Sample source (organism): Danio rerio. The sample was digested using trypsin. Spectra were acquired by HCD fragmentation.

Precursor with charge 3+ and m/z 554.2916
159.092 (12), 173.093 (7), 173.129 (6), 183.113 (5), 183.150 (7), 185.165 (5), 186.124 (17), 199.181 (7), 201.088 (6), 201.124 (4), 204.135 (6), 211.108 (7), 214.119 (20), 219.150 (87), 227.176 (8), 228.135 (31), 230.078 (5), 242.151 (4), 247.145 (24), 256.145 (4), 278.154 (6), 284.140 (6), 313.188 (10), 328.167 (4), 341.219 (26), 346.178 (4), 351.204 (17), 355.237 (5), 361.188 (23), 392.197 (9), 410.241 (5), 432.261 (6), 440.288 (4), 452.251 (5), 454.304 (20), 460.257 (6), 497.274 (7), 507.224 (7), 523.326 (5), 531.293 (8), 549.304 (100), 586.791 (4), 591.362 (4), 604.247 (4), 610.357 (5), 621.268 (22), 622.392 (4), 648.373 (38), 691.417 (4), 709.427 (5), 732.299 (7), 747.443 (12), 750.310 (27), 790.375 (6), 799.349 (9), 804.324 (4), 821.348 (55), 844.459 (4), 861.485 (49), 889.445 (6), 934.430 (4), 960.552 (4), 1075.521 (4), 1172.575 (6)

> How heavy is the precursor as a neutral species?
1659.853 Da, from (m/z − 1.00728) × 3.

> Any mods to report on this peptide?
No, nothing to report.

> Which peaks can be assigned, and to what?
278.154 y2; 392.197 y3; 507.224 y4; 621.268 y5; 750.310 y6; 821.348 y7; 934.430 y8; 228.135 b2; 341.219 b3; 454.304 b4; 604.247 y5-17; 732.299 y6-18; 804.324 y7-17; 211.108 b2-17; 622.392 b6-18; 709.427 b7-18; 355.237 int. QLI

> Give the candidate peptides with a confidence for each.
VQLIVSSIAENDNMK
Conf.: 0.99
Probable co-eluting peptide: FVNVVPTFGK [z=2] - 204.135 y2; 247.145 b2; 351.204 y3; 361.188 b3; 452.251 y4; 460.257 b4; 549.304 y5; 648.373 y6; 747.443 y7; 861.485 y8; 960.552 y9